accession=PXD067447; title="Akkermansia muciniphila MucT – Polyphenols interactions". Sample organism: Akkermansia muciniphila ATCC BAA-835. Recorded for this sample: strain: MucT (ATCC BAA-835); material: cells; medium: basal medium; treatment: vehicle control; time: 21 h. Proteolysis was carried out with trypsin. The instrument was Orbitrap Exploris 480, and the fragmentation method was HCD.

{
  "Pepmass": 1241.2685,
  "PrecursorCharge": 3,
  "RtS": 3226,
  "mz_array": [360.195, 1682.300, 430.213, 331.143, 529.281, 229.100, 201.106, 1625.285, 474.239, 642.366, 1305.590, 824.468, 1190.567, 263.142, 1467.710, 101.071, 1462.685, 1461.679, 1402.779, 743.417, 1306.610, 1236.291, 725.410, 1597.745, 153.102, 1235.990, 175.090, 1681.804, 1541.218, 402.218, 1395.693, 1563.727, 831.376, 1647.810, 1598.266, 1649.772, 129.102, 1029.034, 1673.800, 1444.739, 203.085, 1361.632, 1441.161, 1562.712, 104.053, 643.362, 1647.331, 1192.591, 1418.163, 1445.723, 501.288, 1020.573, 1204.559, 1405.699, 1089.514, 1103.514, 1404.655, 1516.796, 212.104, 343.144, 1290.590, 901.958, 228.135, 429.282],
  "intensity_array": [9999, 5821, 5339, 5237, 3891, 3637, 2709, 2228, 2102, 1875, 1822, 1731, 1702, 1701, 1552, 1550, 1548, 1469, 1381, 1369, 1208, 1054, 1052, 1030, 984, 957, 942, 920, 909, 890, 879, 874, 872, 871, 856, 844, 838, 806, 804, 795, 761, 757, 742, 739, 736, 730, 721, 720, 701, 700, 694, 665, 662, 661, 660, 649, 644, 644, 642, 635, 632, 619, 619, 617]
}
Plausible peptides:
#1 AMQVVLTVDEVKMLEDAAESTGVDTRGSWENPMI, 99%
Molecular formula: C158H257N41O56S3; Precursor mass error: +4.1 ppm; Matched intensity: 61%; Bond coverage: 15 of 33; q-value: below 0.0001; Source protein: Aldo/keto reductase (Amuc_1807, B2UN14); Protein positions: 281-314; Species: Akkermansia muciniphila
Ion assignments: 101.071 Q immonium, 104.053 M immonium, 175.090 a2, 201.106 int(PM-CO), 203.085 b2, 212.104 int(NP), 228.135 int(QV), 229.100 int(PM), 263.142 y2, 331.143 b3, 343.144 int(NPM), 360.195 y3, 402.218 a4, 430.213 b4, 474.239 y4, 501.288 a5, 529.281 b5, 642.366 b6, 743.417 b7, 824.468 b8-H2O, 1089.514 y9, 1190.567 y10, 1305.590 y11, 1404.655 y12, 1461.679 y13, 1462.685 y13 M+1, 1649.772 y15, 1681.804 b31^2+